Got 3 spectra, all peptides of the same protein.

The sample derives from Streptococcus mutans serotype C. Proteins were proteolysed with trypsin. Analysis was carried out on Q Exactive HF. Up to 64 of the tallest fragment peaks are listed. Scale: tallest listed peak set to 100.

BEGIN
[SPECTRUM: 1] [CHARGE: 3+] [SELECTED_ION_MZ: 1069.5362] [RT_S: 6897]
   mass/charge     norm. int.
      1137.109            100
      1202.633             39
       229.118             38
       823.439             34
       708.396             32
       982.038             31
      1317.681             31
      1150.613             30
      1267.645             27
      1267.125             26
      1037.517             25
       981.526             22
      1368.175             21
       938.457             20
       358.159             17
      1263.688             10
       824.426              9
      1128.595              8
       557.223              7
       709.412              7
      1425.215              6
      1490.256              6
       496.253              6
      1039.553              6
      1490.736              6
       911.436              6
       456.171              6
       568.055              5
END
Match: VEENTTEMPVDITNRDVILVDDVLYTGR (very high, 99%)
Ions assigned: 229.118 is b2+, 358.159 is b3+, 496.253 is y4+, 708.396 is y6+, 823.439 is y7+, 938.457 is y8+, 981.526 is y17++, 1037.517 is y9+, 1128.595 is y20-NH3++, 1137.109 is y20++, 1150.613 is y10+, 1202.633 is y21++, 1263.688 is y11+, 1317.681 is y23++, 1368.175 is y24++, 1425.215 is y25++

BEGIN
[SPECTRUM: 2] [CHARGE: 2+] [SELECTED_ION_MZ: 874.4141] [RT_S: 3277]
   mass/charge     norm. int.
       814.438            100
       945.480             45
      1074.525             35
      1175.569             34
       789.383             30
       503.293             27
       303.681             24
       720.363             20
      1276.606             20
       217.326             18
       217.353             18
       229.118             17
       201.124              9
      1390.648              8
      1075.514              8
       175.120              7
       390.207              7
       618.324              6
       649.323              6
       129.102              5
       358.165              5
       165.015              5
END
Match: VEENTTEMPVDITNR (very high, 99%)
Ions assigned: 175.120 is y1+, 201.124 is a2+, 229.118 is b2+, 358.165 is b3+, 390.207 is y3+, 503.293 is y4+, 618.324 is y5+, 814.438 is y7+, 945.480 is y8+, 1074.525 is y9+, 1175.569 is y10+, 1276.606 is y11+, 1390.648 is y12+

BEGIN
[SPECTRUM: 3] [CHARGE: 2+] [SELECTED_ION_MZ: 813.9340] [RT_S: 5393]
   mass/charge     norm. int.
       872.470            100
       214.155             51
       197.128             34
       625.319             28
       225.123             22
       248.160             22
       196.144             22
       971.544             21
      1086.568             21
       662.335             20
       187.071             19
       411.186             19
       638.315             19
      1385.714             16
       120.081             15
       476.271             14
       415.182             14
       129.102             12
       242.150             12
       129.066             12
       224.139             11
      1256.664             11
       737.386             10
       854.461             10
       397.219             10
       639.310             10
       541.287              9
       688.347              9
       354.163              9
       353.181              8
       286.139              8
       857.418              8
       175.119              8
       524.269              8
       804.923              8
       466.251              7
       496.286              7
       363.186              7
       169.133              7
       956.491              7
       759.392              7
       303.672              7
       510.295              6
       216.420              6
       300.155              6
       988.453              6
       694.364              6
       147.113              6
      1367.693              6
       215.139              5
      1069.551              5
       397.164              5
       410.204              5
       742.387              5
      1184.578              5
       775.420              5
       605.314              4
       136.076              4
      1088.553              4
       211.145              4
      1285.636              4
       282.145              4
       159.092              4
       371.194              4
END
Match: QIEGLDVPLGELDTK (very high, 99%)
Ions assigned: 129.102 is y1-H2O+, 147.113 is y1+, 169.133 is internal VP-CO, 187.071 is internal EG, 197.128 is internal VP, 211.145 is internal PL, 214.155 is a2+, 224.139 is b2-H2O+, 225.123 is b2-NH3+, 242.150 is b2+, 248.160 is y2+, 282.145 is internal IEG-H2O, 286.139 is internal GLD, 300.155 is internal IEG, 353.181 is b3-H2O+, 354.163 is b3-NH3+, 363.186 is y3+, 371.194 is b3+, 410.204 is b4-H2O+, 411.186 is b4-NH3+, 415.182 is internal EGLD, 476.271 is y4+, 510.295 is internal PLGEL, 524.269 is b5-NH3+, 605.314 is y5+, 625.319 is internal PLGELD, 638.315 is b6-H2O+, 662.335 is y6+, 737.386 is b7-H2O+, 775.420 is y7+, 804.923 is parent-H2O++, 854.461 is y8-H2O+, 872.470 is y8+, 971.544 is y9+, 1086.568 is y10+, 1256.664 is y12+, 1367.693 is y13-H2O+, 1385.714 is y13+

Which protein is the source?
Bifunctional protein PyrR (pyrR, Q8DUP7).

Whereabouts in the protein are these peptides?
QIEGLDVPLGELDTK (55-69), VEENTTEMPVDITNR (77-91), VEENTTEMPVDITNRDVILVDDVLYTGR (77-104).

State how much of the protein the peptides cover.
24%, that is 43 of 176 residues.